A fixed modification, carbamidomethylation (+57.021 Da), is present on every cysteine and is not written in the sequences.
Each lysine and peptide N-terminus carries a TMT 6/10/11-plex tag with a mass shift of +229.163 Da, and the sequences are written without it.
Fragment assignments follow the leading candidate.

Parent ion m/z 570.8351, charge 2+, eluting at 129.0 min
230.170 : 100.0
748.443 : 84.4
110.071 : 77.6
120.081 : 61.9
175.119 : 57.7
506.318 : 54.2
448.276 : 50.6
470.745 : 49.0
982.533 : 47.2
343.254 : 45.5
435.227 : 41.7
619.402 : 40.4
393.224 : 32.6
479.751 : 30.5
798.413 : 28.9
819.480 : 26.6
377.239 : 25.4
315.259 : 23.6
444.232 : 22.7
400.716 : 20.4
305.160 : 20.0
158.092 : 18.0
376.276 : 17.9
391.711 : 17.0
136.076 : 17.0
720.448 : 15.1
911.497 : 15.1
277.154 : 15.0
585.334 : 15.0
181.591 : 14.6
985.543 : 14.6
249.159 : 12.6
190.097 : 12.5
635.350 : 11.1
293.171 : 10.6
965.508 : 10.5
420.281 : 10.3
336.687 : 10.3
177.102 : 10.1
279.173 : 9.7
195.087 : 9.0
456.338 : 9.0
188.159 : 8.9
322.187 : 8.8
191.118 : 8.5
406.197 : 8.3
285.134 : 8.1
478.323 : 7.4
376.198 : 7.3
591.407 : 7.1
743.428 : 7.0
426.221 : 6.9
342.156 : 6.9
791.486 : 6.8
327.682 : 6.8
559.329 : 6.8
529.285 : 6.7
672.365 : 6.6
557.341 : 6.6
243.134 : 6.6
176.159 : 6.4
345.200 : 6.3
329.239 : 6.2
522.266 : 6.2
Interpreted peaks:
  175.119 y1 +R
  322.187 y2 +F
  393.224 y3 +A
  522.266 y4 +E
  635.350 y5 +L
  798.413 y6 +Y
  343.254 b1 +L
  506.318 b2 +Y
  619.402 b3 +L
  748.443 b4 +E
  819.480 b5 +A
  158.092 y1-NH3
  305.160 y2-NH3
  376.198 y3-NH3
  315.259 a1
  478.323 a2
  591.407 a3
  720.448 a4
  791.486 a5
  243.134 int. LE
  249.159 int. YL-CO
  277.154 int. YL
  406.197 int. YLE
  120.081 F immonium
  136.076 Y immonium
  230.170 intact tag
Possible peptides: {"LYLEAFR": "high"}
PTMs: only the fixed ones
Calculated monoisotopic mass: 1139.6542 Da
Precursor mass error: +1.3 ppm
Intensity explained: 53%
Bond coverage: 6 of 6
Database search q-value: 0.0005
Order not fixed by the main ion series: none

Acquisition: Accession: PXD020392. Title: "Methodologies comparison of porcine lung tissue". The sample was obtained from Sus scrofa domesticus. The sample: material: lung tissue; tmt mix: control and hydrogen sulfide inhalation lung samples; fraction: fraction 4. Protease used: trypsin. How were the spectra acquired? On Orbitrap Fusion Lumos, using HCD.